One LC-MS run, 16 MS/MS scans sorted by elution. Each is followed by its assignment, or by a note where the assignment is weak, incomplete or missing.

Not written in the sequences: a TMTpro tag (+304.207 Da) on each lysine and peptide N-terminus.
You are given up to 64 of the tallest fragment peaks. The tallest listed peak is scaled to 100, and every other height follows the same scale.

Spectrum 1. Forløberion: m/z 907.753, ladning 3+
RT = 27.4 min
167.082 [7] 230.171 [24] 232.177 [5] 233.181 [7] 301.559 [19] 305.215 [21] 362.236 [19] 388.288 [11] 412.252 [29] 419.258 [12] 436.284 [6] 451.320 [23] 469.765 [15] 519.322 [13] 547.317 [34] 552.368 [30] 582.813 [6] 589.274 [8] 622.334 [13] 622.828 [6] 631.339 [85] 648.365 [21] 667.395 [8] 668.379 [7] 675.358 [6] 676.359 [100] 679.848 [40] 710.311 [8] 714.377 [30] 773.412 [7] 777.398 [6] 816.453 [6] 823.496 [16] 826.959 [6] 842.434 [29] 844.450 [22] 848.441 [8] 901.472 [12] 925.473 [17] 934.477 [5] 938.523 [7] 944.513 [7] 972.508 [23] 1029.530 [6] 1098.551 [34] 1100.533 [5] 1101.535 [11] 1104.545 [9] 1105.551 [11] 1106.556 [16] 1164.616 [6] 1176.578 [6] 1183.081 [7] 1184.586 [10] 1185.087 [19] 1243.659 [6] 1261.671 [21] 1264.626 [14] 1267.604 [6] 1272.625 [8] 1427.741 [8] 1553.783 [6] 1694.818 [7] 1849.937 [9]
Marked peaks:
451.320	y1
362.236	b1
419.258	b2
547.317	b3
676.359	b4
773.412	b5
844.450	b6
901.472	b7
972.508	b8
1029.530	b9
1243.659	y8-98
622.334	y8-98^2+
1098.551	b10-18
519.322	a3
648.365	a4
816.453	a6
944.513	a8
710.311	internal-PPEDRN(+0.98)
305.215	whole tag
Suggested sequence: GGQEPAGAGSPS(+79.97)PPEDRN(+0.98)T(+79.97)K [65%]; else GGQEPAGAGS(+79.97)PS(+79.97)PPEDRNTK isolated at M+1 [20%]
Organism: Mus musculus

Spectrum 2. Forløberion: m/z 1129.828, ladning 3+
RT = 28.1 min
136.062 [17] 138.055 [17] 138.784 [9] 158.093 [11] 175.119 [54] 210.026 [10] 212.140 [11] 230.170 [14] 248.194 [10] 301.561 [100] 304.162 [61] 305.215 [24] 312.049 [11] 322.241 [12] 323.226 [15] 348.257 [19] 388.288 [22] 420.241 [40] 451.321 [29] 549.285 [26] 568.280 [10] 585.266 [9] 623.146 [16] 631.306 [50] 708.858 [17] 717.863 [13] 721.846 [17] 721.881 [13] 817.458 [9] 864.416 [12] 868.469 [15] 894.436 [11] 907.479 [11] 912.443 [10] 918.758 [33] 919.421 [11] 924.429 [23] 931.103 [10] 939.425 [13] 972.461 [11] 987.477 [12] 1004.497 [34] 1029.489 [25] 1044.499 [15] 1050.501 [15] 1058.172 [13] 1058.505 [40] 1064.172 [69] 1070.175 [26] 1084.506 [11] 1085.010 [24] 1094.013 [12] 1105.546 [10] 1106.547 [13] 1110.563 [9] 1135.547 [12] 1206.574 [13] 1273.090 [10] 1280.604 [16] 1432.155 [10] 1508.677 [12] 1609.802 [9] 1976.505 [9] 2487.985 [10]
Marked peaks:
175.119	y1
304.162	y2
631.306	y5
420.241	b1
549.285	b2
1004.497	b6
158.093	y1-17
894.436	y8-98
1206.574	y11-98
987.477	b6-17
1084.506	b17-98^2+
585.266	internal-PSRDE
305.215	whole tag
1085.010	b17-98^2+ iso1
Suggested sequence: DEPSRDEPS(+79.97)QEAERAPSQPPS(+79.97)PTEER isolated at M+2 [70%]; else DEPSRDEPS(+79.97)QEAERAPS(+79.97)QPPSPTEER isolated at M+2 [15%]
These differ only in where the modification sits.
Organism: Mus musculus

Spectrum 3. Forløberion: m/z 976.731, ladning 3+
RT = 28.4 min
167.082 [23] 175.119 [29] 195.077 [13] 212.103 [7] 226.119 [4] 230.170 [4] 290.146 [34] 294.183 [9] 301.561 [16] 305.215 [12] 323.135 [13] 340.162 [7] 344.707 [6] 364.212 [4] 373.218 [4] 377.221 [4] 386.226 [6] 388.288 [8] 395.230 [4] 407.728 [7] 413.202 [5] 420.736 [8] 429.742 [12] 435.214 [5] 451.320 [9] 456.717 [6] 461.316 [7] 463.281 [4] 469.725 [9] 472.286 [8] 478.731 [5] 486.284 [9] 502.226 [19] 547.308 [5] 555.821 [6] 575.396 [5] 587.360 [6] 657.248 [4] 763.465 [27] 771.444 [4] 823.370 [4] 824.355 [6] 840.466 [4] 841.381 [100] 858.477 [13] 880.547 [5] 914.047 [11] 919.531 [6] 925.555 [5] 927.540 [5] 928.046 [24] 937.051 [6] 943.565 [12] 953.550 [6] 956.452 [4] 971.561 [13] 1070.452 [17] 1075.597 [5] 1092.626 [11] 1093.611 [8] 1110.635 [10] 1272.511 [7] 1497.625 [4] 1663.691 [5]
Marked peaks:
175.119	y1
290.146	y2
502.226	y4
841.381	y7
1070.452	y10
1272.511	y12
1497.625	y14
461.316	b1
823.370	y7-18
824.355	y7-17
1663.691	y16-98
587.360	b3-98
294.183	b3-98^2+
344.707	b4-98^2+
435.214	b5-98^2+
956.452	b6-98
478.731	b6-98^2+
340.162	internal-PNQ
305.215	whole tag
Suggested sequence: RGS(+79.97)TT(+79.97)SIPS(+79.97)PQSDGGDPNQPDDR [55%]; else RGS(+79.97)TTS(+79.97)IPS(+79.97)PQSDGGDPNQPDDR [40%]
These differ only in where the modification sits.
Organism: Mus musculus

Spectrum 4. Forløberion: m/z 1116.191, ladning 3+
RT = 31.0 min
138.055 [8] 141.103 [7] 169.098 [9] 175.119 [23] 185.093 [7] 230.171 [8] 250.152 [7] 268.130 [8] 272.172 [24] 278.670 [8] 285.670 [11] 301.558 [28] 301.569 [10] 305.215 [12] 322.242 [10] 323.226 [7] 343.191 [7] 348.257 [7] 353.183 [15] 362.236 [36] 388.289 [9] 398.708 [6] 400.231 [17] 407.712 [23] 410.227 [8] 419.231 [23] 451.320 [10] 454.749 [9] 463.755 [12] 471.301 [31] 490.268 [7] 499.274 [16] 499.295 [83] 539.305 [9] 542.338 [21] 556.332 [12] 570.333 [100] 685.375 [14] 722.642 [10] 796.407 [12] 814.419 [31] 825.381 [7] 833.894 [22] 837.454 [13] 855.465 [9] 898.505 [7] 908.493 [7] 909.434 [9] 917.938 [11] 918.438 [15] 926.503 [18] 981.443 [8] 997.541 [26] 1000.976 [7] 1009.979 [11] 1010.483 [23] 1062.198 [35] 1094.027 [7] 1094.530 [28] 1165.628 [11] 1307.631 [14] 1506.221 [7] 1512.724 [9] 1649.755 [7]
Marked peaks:
175.119	y1
272.172	y2
400.231	y3
556.332	y4
278.670	y4^2+
685.375	y5
343.191	y5^2+
814.419	y6
407.712	y6^2+
362.236	b1
499.295	b2
250.152	b2^2+
570.333	b3
285.670	b3^2+
855.465	b6
926.503	b7
463.755	b7^2+
997.541	b8
499.274	b8^2+
1165.628	b10
539.305	y4-17
796.407	y6-18
398.708	y6-18^2+
837.454	b6-18
419.231	b6-18^2+
908.493	b7-18
454.749	b7-18^2+
490.268	b8-18^2+
471.301	a2
542.338	a3
898.505	a7
1094.530	precursor-64^3+
141.103	internal-AP-28
169.098	internal-AP
185.093	internal-PS
305.215	whole tag
Suggested sequence: GHAPSTAAPAPS(+79.97)PAPM(+15.99)SSSVQSDEERQPR isolated at M+1 [45%]; else GHAPSTAAPAPSPAPM(+15.99)SSS(+79.97)VQSDEERQPR isolated at M+1 [10%]; else GHAPSTAAPAPSPAPM(+15.99)SS(+79.97)SVQSDEERQPR isolated at M+1 [10%]; else GHAPSTAAPAPSPAPM(+15.99)S(+79.97)SSVQSDEERQPR isolated at M+1 [10%]
These differ only in where the modification sits.

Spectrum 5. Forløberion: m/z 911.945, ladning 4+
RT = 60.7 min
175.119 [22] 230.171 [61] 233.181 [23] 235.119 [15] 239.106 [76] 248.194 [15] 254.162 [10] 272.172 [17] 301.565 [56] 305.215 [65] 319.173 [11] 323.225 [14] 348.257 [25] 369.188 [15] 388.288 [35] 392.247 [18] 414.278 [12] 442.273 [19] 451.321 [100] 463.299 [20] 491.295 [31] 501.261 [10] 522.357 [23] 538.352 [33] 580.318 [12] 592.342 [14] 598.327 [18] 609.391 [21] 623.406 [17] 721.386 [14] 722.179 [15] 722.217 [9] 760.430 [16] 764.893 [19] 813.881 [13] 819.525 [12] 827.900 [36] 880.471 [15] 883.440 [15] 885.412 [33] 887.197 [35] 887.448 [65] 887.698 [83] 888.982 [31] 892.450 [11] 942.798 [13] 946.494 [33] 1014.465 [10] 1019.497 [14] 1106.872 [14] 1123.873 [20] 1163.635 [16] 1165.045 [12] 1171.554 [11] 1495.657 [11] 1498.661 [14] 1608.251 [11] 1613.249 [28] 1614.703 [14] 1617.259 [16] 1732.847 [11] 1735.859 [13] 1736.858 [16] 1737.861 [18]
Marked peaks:
451.321	y1
538.352	y2
609.391	y3
1163.635	y8
760.430	y11^2+
888.982	y13^2+
946.494	y14^2+
491.295	b1
592.342	b2
721.386	b3
892.450	b6
880.471	y13-17^2+
827.900	b13-98^2+
885.412	b14-98^2+
463.299	a1
887.197	precursor-98^4+
305.215	whole tag
887.448	precursor-98^4+ iso1
887.698	precursor-98^4+ iso2
Suggested sequence: WTEGGGHS(+79.97)REGVDDQESLRPSNQQASK isolated at M+1 [90%]
Cleavages seen: 11 of 26; Organism: Mus musculus

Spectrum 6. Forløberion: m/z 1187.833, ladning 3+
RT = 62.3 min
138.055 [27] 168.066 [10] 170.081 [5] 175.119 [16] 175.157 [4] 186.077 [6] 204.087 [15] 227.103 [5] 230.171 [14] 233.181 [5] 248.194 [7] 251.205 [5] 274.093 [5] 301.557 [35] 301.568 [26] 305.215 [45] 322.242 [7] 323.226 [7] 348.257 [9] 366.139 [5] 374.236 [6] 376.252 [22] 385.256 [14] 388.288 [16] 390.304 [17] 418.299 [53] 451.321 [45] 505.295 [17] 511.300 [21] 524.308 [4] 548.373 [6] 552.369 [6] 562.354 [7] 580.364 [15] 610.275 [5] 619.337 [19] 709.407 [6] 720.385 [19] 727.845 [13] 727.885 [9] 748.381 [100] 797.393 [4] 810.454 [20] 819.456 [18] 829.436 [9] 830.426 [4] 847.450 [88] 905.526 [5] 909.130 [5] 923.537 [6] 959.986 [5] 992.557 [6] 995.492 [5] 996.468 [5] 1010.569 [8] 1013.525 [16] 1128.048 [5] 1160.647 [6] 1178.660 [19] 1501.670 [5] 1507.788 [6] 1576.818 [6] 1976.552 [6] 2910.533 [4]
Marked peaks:
451.321	y1
580.364	y2
709.407	y3
810.454	y4
923.537	y5
1010.569	y6
1178.660	y8
1507.788	y11
376.252	b1
505.295	b2
619.337	b3
748.381	b4
847.450	b5
562.354	y2-18
905.526	y5-18
992.557	y6-18
1160.647	y8-18
1576.818	y12-98
829.436	b5-18
830.426	b5-17
1013.525	b7-98
348.257	a1
720.385	a4
819.456	a5
305.215	whole tag
Suggested sequence: AENEVPS(+79.97)PAS(+79.97)S(+79.97)HHS(+79.97)SNQPASLTEEK [85%]; else AENEVPS(+79.97)PAS(+79.97)S(+79.97)HHSS(+79.97)NQPASLTEEK [10%]
These differ only in where the modification sits.
Cleavages seen: 13 of 24; Organism: Mus musculus

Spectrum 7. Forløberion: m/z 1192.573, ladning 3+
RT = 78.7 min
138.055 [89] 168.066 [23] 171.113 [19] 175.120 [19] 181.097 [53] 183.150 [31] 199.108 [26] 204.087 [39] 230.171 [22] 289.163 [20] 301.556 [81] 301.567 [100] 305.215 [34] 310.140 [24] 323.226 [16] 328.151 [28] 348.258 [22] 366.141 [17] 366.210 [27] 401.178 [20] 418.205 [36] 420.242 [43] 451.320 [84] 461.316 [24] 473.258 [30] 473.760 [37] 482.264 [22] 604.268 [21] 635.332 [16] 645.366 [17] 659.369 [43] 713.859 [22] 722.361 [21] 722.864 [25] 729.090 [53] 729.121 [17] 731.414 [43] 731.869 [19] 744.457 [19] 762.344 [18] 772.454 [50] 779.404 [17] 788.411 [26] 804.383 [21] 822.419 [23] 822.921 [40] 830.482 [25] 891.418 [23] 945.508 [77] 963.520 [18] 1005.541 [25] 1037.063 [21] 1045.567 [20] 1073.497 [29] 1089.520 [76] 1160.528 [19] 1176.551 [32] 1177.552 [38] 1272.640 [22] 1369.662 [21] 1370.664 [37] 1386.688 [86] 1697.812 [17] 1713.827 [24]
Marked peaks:
289.163	y2
418.205	y3
604.268	y5
804.383	y7
891.418	y8
1089.520	y10
1176.551	y11
1386.688	y13
1713.827	y16
461.316	b1
401.178	y3-17
1369.662	y13-17
645.366	b3-17
731.414	b4-98
366.210	b4-98^2+
830.482	b5-98
945.508	b6-98
473.258	b6-98^2+
310.140	internal-PTE-18
328.151	internal-PTE
305.215	whole tag
473.760	b6-98^2+ iso1
1177.552	y11 iso1
1370.664	y13-17 iso1
Suggested sequence: RSNS(+79.97)VDTGPSSSLSTPTEPLSPTSSLGEERN isolated at M+2 [60%]; else RS(+79.97)NSVDTGPSSSLSTPTEPLSPTSSLGEERN isolated at M+2 [10%]; else RSNSVDTGPSSSLST(+79.97)PTEPLSPTSSLGEERN isolated at M+2 [10%]
These differ only in where the modification sits.

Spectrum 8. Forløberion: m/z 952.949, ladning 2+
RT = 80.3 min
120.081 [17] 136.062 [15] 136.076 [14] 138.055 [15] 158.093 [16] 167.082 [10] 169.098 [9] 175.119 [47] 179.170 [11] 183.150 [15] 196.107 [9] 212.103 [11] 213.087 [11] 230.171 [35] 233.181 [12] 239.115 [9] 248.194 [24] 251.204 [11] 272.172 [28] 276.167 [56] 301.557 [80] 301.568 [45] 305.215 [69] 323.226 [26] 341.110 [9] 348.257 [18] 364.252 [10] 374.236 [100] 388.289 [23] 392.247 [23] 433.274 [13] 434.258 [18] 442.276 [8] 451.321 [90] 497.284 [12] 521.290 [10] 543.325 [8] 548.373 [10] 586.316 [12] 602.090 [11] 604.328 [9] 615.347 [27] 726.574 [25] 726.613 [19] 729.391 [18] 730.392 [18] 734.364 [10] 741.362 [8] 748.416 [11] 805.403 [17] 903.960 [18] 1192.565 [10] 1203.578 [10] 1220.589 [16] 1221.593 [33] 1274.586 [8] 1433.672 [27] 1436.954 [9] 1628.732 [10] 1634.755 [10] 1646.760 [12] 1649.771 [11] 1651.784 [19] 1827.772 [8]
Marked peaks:
175.119	y1
276.167	y2
615.347	y5
729.391	y6
1220.589	y10
1628.732	b11
158.093	y1-17
586.316	b3-98
120.081	F immonium
305.215	whole tag
730.392	y6 iso1
1221.593	y10 iso1
Suggested sequence: S(+79.97)PDFTNENPLETR isolated at M+1 [70%]

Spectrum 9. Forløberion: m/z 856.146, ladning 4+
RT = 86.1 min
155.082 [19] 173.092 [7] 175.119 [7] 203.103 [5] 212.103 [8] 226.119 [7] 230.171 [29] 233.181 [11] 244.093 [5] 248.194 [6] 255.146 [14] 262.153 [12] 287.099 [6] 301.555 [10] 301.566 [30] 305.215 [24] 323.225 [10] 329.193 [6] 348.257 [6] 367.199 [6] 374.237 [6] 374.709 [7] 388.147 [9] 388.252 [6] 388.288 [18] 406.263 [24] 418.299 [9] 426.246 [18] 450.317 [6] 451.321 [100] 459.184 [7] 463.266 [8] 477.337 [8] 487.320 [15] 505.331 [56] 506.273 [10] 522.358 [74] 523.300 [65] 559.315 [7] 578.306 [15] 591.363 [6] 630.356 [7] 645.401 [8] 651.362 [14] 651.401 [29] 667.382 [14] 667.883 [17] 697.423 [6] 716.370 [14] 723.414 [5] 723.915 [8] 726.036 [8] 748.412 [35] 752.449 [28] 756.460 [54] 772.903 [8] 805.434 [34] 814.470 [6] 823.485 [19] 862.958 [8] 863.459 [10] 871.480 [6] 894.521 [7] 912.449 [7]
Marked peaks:
175.119	y1
329.193	y3
426.246	y4
523.300	y5
262.153	y5^2+
651.362	y7
748.412	y8
374.709	y8^2+
805.434	y9
255.146	y2-17
506.273	y5-17
212.103	internal-GPG
226.119	internal-PGA
244.093	internal-DAG
305.215	whole tag
Suggested sequence: RRSTLFLS(+79.97)T(+79.97)DAGDEDGGDSGLGPGAPPGPR isolated at M+2 [15%]; else RRS(+79.97)TLFLS(+79.97)TDAGDEDGGDSGLGPGAPPGPR isolated at M+2 [5%]; else RRST(+79.97)LFLS(+79.97)TDAGDEDGGDSGLGPGAPPGPR isolated at M+2 [5%]; else RRSTLFLS(+79.97)TDAGDEDGGDS(+79.97)GLGPGAPPGPR isolated at M+2 [5%]
These differ only in where the modification sits.

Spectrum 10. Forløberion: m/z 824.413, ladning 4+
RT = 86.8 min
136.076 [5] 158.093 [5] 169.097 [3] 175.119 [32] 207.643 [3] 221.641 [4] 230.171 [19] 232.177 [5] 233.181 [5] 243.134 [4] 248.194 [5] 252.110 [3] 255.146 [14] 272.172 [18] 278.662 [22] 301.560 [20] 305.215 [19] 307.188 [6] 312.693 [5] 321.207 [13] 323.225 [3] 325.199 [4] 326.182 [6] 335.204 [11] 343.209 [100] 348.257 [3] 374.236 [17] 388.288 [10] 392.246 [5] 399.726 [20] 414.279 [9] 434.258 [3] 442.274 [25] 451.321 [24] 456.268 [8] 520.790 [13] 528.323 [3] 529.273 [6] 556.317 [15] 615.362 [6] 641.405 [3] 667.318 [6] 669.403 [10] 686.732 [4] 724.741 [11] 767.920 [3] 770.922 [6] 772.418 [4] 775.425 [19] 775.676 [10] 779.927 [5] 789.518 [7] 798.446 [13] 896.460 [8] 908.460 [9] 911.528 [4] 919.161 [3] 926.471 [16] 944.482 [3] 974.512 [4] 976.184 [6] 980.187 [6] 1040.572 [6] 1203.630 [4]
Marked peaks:
175.119	y1
272.172	y2
343.209	y3
529.273	y5
442.274	b1
221.641	b1^2+
556.317	b2
278.662	b2^2+
669.403	b3
335.204	b3^2+
798.446	b4
399.726	b4^2+
911.528	b5
456.268	b5^2+
1040.572	b6
520.790	b6^2+
1203.630	b7
158.093	y1-17
255.146	y2-17
325.199	y3-18
326.182	y3-17
926.471	y10-98
414.279	a1
528.323	a2
641.405	a3
169.097	internal-AP
243.134	internal-IE
136.076	Y immonium
305.215	whole tag
Suggested sequence: HNIEIEYVPRKS(+79.97)DAGISS(+79.97)ADAPR isolated at M+1 [50%]; else HNIEIEYVPRKS(+79.97)DAGIS(+79.97)SADAPR isolated at M+1 [40%]
These differ only in where the modification sits.
Organism: Mus musculus

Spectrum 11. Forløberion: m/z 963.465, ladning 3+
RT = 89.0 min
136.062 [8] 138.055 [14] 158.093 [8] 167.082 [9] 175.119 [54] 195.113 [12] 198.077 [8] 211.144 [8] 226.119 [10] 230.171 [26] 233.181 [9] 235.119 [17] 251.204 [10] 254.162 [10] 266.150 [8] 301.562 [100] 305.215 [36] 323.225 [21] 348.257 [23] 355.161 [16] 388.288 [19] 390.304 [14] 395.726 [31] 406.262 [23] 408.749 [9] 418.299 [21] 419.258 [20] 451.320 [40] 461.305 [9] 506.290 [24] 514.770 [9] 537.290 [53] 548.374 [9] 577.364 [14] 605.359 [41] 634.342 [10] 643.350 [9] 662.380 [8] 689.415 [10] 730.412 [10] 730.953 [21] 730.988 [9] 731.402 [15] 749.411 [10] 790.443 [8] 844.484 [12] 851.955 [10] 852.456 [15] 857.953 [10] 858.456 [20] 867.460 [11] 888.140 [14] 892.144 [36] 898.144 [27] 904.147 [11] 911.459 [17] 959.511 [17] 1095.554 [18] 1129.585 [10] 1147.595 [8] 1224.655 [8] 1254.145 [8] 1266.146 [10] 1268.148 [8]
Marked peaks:
175.119	y1
537.290	y4
790.443	y6
395.726	y6^2+
419.258	b1
506.290	b2
605.359	b3
662.380	b4
749.411	b5
158.093	y1-17
731.402	b5-18
844.484	b6-18
959.511	b7-18
1147.595	b9-98
577.364	a3
305.215	whole tag
Suggested sequence: NSVGSLDS(+79.97)TIEGSVISS(+79.97)PRPHQR isolated at M+1 [25%]; else NSVGS(+79.97)LDSTIEGSVISS(+79.97)PRPHQR isolated at M+1 [20%]; else NSVGSLDST(+79.97)IEGSVISS(+79.97)PRPHQR isolated at M+1 [10%]; else NSVGSLDSTIEGSVIS(+79.97)S(+79.97)PRPHQR isolated at M+1 [10%]
These differ only in where the modification sits.

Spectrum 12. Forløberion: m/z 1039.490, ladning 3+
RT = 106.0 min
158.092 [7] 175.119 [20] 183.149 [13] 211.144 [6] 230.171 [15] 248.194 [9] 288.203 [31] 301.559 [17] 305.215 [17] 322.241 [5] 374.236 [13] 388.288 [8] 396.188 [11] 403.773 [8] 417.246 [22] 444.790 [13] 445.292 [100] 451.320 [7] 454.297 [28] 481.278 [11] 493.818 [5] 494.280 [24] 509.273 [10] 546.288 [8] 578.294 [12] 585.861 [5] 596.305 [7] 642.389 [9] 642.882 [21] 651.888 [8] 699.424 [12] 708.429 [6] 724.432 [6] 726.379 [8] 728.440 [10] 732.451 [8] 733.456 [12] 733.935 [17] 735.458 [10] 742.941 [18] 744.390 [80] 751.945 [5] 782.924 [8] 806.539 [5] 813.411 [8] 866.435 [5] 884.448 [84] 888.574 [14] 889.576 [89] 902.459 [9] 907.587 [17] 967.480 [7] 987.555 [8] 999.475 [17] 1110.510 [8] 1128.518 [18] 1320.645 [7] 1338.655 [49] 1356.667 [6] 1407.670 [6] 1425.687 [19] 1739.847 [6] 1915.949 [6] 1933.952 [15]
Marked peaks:
175.119	y1
288.203	y2
417.246	y3
546.288	y4
744.390	y6
158.092	y1-17
726.379	y6-18
813.411	y7-98
884.448	y8-98
999.475	y9-98
1128.518	y10-98
1338.655	y12-98
806.539	b2-98
403.773	b2-98^2+
907.587	b3-98
987.555	b3-18
454.297	b3-98^2+
494.280	b3-18^2+
651.888	b7-98^2+
708.429	b8-98^2+
183.149	internal-PI-28
211.144	internal-PI
396.188	internal-PPSN
509.273	internal-PPSNL
305.215	whole tag
Suggested sequence: S(+79.97)KTPPSNLS(+79.97)PIEDAS(+79.97)PTEELR [50%]; else S(+79.97)KT(+79.97)PPSNLSPIEDAS(+79.97)PTEELR [45%]
These differ only in where the modification sits.
Organism: Mus musculus

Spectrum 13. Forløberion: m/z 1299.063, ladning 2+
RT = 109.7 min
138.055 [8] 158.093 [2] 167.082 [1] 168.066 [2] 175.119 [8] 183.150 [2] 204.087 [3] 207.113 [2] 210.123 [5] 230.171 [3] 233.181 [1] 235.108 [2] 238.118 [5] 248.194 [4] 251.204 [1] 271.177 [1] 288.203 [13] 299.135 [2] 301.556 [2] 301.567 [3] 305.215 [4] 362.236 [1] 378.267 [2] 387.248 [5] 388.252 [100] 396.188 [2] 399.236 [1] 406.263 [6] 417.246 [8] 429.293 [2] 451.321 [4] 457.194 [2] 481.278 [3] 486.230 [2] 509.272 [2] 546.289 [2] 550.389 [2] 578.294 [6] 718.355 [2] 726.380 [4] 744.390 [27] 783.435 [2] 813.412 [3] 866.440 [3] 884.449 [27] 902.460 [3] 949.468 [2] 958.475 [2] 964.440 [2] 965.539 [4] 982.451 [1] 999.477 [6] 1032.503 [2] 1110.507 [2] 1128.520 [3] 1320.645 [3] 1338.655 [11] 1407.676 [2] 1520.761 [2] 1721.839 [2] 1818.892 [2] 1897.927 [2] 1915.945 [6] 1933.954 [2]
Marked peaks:
175.119	y1
288.203	y2
417.246	y3
546.289	y4
744.390	y6
486.230	b1
158.093	y1-17
271.177	y2-17
399.236	y3-18
726.380	y6-18
813.412	y7-98
884.449	y8-98
999.477	y9-98
1128.520	y10-98
1338.655	y12-98
783.435	b5-98
299.135	internal-PSN
396.188	internal-PPSN
457.194	internal-PTEE
509.272	internal-PPSNL
305.215	whole tag
Suggested sequence: T(+79.97)PPSNLS(+79.97)PIEDAS(+79.97)PTEELR [80%]; else TPPS(+79.97)NLS(+79.97)PIEDAS(+79.97)PTEELR [15%]
These differ only in where the modification sits.

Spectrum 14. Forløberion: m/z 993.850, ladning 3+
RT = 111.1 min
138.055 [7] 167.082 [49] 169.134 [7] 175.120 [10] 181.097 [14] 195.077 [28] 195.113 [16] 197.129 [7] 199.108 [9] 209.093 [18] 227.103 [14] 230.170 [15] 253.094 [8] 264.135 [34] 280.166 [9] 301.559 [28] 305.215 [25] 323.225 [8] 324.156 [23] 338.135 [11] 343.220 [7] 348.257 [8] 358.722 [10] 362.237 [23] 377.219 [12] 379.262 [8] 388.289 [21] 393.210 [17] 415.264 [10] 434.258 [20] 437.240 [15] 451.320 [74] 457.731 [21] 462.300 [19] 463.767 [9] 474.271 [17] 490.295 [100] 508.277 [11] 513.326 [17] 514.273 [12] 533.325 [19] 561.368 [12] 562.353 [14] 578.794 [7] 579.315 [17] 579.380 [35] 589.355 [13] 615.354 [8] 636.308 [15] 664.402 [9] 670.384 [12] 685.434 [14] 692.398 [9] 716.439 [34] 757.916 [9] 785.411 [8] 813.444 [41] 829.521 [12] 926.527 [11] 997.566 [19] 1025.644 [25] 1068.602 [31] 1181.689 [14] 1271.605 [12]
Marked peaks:
451.320	y1
579.380	y2
716.439	y3
358.722	y3^2+
829.521	y4
415.264	y4^2+
1025.644	y6
513.326	y6^2+
362.237	b1
490.295	b2
813.444	b5
926.527	b6
997.566	b7
1068.602	b8
1181.689	b9
561.368	y2-18
562.353	y2-17
462.300	a2
169.134	internal-PV-28
181.097	internal-PT-18
195.113	internal-PP
197.129	internal-PV
199.108	internal-PT
209.093	internal-PE-18
227.103	internal-PE
324.156	internal-PPE
437.240	internal-PPEL
508.277	internal-PPELA
579.315	internal-PPELAA
305.215	whole tag
Suggested sequence: GQPPELAALPTPES(+79.97)T(+79.97)PVLHQK isolated at M+1 [45%]; else GQPPELAALPT(+79.97)PEST(+79.97)PVLHQK isolated at M+1 [40%]; else GQPPELAALPT(+79.97)PES(+79.97)TPVLHQK isolated at M+1 [15%]
These differ only in where the modification sits.
Organism: Mus musculus

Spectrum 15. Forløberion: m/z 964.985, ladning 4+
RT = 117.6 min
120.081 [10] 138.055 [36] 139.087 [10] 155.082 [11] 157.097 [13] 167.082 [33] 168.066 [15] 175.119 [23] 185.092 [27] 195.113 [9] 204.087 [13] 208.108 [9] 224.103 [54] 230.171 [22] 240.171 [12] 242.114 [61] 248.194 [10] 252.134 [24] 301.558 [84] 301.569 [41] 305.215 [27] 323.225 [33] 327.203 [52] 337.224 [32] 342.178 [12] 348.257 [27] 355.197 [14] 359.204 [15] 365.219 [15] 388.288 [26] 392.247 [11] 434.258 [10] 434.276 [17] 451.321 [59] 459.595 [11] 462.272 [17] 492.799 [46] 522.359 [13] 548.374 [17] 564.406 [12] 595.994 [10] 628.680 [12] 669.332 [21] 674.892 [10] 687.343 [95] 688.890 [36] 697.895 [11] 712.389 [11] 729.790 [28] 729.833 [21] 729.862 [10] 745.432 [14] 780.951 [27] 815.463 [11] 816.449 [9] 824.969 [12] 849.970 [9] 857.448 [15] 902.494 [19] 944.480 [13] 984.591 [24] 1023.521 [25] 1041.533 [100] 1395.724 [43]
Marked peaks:
175.119	y1
359.204	y3
252.134	y5^2+
687.343	y7
857.448	y9
944.480	y10
1041.533	y11
1395.724	y15
342.178	y3-17
669.332	y7-18
1023.521	y11-18
984.591	b6-98
492.799	b6-98^2+
688.890	b10-98^2+
745.432	b11-98^2+
780.951	b12-98^2+
224.103	internal-PSG-18
242.114	internal-PSG
355.197	internal-GLPS
365.219	internal-PPGL
462.272	internal-PPPGL
305.215	whole tag
Suggested sequence: RLNNLS(+79.97)PASHLASSS(+79.97)PPPGLPSGLPSGLPSGSPSR isolated at M+1 [65%]; else RLNNLS(+79.97)PASHLASS(+79.97)SPPPGLPSGLPSGLPSGSPSR isolated at M+1 [15%]; else RLNNLS(+79.97)PASHLAS(+79.97)SSPPPGLPSGLPSGLPSGSPSR isolated at M+1 [10%]
These differ only in where the modification sits.
Organism: Mus musculus

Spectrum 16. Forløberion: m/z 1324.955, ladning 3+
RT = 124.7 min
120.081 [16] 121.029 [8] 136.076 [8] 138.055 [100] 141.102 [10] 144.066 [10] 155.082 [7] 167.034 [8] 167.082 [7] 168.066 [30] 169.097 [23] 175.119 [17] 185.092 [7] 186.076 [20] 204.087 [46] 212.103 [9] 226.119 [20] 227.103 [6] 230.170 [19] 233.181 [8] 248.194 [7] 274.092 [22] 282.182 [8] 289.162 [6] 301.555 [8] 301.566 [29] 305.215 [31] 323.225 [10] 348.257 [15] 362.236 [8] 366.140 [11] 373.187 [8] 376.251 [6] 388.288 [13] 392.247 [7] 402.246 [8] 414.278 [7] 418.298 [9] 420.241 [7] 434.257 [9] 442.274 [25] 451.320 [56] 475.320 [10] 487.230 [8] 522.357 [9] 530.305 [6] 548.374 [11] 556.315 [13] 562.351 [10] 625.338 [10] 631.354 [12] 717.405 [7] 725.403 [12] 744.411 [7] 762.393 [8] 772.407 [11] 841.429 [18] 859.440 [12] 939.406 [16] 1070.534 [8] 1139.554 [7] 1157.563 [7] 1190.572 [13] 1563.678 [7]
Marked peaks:
175.119	y1
289.162	y2
402.246	y3
530.305	y4
631.354	y5
762.393	y6
1190.572	y9
1563.678	y12
442.274	b1
556.315	b2
373.187	y6-17^2+
625.338	b3-98
772.407	b4-98
859.440	b5-98
939.406	b5-18
1070.534	b7-98
1157.563	b8-98
414.278	a1
282.182	internal-PAL
487.230	internal-PQFN
120.081	F immonium
305.215	whole tag
Suggested sequence: HNS(+79.97)FSPNSPQFNVSSPALLEEDNQWMTQINR isolated at M+1 [45%]; else HNSFS(+79.97)PNSPQFNVSSPALLEEDNQWMTQINR isolated at M+1 [45%]; else HNSFSPNS(+79.97)PQFNVSSPALLEEDNQWMTQINR isolated at M+1 [5%]
These differ only in where the modification sits.
Organism: Mus musculus

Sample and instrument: The sample was prepared from Mus musculus. The sample: material: brain. The digesting enzyme was trypsin. The measurements used Q Exactive HF as the mass spectrometer and HCD for fragmentation.